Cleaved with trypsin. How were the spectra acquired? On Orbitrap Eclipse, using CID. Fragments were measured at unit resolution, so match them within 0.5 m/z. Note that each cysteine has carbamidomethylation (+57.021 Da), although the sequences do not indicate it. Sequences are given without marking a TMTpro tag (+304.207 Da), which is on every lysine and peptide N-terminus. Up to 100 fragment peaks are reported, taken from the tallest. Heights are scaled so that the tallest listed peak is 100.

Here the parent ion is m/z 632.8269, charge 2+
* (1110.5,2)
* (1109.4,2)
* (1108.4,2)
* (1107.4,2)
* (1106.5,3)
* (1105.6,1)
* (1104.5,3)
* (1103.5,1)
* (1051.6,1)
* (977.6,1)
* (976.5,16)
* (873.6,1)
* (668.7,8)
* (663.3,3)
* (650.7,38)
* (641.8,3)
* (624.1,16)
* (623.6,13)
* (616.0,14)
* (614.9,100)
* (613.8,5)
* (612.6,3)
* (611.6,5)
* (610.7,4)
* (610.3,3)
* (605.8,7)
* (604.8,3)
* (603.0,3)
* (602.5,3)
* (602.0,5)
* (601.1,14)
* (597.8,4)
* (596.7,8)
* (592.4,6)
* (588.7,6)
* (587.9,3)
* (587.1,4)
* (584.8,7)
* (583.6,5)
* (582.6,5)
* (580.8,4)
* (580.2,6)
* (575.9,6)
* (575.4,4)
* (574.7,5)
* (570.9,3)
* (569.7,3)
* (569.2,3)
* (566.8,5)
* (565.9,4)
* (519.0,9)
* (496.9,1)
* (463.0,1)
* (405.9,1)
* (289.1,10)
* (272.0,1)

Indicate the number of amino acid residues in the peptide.
9 residues.

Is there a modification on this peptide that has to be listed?
Nope.

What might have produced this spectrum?
* SAEAPTDNR (prob. 95%)

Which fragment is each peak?
289.1 is y2+ +NR, 592.4 is b3+ +SAE, 663.3 is b4+ +A, 976.5 is b7+ +PTD, 624.1 is precursor-H2O++, 977.6 is b7+ isotope

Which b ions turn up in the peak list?
b3, b4 and b7.

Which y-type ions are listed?
y2.